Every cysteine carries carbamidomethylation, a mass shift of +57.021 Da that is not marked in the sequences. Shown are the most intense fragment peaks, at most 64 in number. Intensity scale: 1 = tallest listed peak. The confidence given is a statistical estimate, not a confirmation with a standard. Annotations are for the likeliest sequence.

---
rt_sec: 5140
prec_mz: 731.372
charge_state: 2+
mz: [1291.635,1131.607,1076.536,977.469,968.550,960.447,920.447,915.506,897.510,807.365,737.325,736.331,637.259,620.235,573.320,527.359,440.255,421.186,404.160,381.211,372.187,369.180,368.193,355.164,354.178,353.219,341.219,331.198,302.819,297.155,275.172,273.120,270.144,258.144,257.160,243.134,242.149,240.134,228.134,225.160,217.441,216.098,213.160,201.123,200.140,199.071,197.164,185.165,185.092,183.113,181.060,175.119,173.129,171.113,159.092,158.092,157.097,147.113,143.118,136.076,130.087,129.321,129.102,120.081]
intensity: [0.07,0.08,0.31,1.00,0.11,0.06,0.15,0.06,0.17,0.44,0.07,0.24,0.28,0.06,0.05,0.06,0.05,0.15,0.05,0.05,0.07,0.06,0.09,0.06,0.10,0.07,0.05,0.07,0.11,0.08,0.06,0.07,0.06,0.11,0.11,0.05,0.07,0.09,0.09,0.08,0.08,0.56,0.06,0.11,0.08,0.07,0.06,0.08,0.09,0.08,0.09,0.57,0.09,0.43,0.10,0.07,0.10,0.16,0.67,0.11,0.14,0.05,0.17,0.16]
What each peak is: internal VG-CO (129.10); a2 (143.12); internal VG (157.10); y1-NH3 (158.09); b2 (171.11); internal IS-CO (173.13); y1 (175.12); internal IS-H2O (183.11); internal QV-CO (200.14); internal IS (201.12); internal SQ (216.10); internal QV (228.13); b3-H2O (240.13); internal GLA (242.15); b3 (258.14); y2-NH3 (273.12); internal VGLA (341.22); b4-H2O (368.19); b4-NH3 (369.18); internal SQVG (372.19); y3-NH3 (404.16); y3 (421.19); y5-NH3 (620.24); y5 (637.26); y6 (736.33); y7 (807.37); y8 (920.45); y9-NH3 (960.45); y9 (977.47); y10 (1076.54); y12 (1291.64)
Best hit: GISQVGLAVSEMDR
How sure: very high
PTMs: none | Elemental formula: C60H104N18O22S | Monoisotopic mass: 1460.7293 Da | Explained intensity: 69% | Bond coverage: 10 of 13 | Protein's organism: Proteus mirabilis | Precursor neutral mass: 1460.729 Da | Stretches of unproven order: G1-I2, S10-E11, M12-D13

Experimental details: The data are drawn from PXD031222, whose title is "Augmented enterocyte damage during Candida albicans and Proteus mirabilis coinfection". The study's record names Candida albicans and Proteus mirabilis HI4320. Sample details: strain: HI4320; medium: KBM cell culture medium; treatment: none (unconditioned medium); time: 5 h. The digesting enzyme was trypsin. Source instrument: Q Exactive HF.